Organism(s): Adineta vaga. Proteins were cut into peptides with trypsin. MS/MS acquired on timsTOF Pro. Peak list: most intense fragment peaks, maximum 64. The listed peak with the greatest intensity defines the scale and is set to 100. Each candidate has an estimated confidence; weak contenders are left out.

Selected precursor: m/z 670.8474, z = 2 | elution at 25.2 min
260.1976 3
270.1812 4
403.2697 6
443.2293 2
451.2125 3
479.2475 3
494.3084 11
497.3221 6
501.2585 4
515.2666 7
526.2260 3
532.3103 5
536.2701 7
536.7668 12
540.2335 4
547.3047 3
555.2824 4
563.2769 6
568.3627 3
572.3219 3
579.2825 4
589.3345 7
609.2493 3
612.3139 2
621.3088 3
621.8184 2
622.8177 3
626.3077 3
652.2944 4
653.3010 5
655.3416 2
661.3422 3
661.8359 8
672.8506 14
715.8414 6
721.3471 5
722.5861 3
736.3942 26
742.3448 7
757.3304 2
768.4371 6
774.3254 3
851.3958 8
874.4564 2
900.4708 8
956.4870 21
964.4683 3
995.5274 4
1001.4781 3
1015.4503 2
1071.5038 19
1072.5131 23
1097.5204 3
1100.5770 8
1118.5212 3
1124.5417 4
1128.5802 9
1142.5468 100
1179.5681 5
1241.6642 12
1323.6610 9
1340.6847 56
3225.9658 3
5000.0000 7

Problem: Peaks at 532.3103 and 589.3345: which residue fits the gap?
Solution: Taking the difference yields 57.0242, in agreement with glycine (G), residue mass 57.0215.

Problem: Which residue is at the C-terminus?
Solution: That is lysine (K).

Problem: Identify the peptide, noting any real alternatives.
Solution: VVADGYFGEAGKK - almost certain

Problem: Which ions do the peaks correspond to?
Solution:
270.1812: b3
403.2697: y4
532.3103: y5
589.3345: y6
612.3139: y12-H2O 2+
621.3088: y12 2+
661.8359: prec-H2O 2+
736.3942: y7
956.4870: y9
1071.5038: y10
1072.5131: y10 M+1
1124.5417: y11-H2O
1142.5468: y11
1340.6847: prec

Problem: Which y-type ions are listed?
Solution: y4, y5, y6, y7, y9, y10, y11 and y12.

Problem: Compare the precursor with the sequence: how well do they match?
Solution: m/z calculated: 670.8459. Resulting error: +2.3 ppm.

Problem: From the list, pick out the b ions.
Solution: b3.